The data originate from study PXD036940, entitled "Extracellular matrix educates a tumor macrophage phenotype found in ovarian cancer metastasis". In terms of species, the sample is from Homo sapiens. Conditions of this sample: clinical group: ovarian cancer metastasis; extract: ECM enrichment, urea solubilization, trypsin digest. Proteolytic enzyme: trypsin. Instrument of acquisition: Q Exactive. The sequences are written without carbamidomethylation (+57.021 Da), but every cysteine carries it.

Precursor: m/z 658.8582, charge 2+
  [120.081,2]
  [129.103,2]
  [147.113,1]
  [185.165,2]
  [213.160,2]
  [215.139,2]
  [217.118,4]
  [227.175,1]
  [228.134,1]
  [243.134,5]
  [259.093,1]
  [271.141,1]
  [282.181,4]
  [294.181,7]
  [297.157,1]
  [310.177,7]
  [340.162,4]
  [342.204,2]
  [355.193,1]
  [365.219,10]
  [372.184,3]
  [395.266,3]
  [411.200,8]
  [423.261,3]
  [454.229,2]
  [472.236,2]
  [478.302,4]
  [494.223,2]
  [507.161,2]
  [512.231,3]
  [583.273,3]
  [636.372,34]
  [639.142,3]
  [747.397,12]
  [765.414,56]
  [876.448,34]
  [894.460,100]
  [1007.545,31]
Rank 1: [Gln->pyro-Glu]-QVVLEEGTIAFK
Conf.: near certain, 99%
Other candidates: none in contention
Mods: cyclisation to pyroglutamate on the N-terminus
Theoretical neutral mass: 1315.7024 Da
Precursor mass error: -0.4 ppm
Matched intensity: 88%
Bond coverage: 8 of 11
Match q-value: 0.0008
Protein's organism: Homo sapiens
Ions assigned:
120.081,F immonium
129.103,y1-H2O
147.113,y1
185.165,internal-VL-CO
213.160,internal-VL
215.139,internal-TI
243.134,internal-LE
259.093,internal-EE
282.181,a3
294.181,y2
310.177,b3
342.204,internal-VLE
365.219,y3
395.266,a4
423.261,b4
478.302,y4
636.372,y6
747.397,y7-H2O
765.414,y7
876.448,y8-H2O
894.460,y8
1007.545,y9